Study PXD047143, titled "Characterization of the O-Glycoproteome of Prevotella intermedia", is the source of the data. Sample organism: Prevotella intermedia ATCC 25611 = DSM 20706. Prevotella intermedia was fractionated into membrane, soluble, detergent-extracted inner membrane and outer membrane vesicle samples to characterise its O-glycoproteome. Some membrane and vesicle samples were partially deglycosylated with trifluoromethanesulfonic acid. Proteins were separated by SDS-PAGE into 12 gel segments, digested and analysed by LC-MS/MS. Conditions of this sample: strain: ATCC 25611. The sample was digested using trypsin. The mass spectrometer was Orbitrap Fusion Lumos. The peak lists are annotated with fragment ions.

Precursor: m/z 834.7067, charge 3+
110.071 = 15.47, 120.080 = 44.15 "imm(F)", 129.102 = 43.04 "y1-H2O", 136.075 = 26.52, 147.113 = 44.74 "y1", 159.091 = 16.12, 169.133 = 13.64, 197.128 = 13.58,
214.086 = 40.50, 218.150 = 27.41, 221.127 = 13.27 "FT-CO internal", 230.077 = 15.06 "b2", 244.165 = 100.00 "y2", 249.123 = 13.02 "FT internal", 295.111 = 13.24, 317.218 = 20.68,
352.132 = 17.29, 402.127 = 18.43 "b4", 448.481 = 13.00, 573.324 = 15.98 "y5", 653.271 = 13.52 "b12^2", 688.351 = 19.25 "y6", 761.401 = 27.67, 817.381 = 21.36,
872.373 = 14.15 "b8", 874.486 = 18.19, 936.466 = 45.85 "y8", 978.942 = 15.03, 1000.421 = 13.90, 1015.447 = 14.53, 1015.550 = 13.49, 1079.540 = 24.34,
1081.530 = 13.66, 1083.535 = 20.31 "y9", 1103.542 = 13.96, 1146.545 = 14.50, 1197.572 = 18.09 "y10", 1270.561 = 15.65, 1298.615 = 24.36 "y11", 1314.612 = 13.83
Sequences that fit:
1) DNDGVKNEM(+15.99)ANTNFTFDTDIPK [very high, 99%]
Modifications: oxidation on M9
Elemental formula: C105H160N28O41S
Calculated monoisotopic mass: 2501.1016 Da
Bond coverage: 11 of 21
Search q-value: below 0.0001
Stretches of unproven order: D1-N2, D3-G4, V5-E8, M9-N11, T15-F16, T18-I20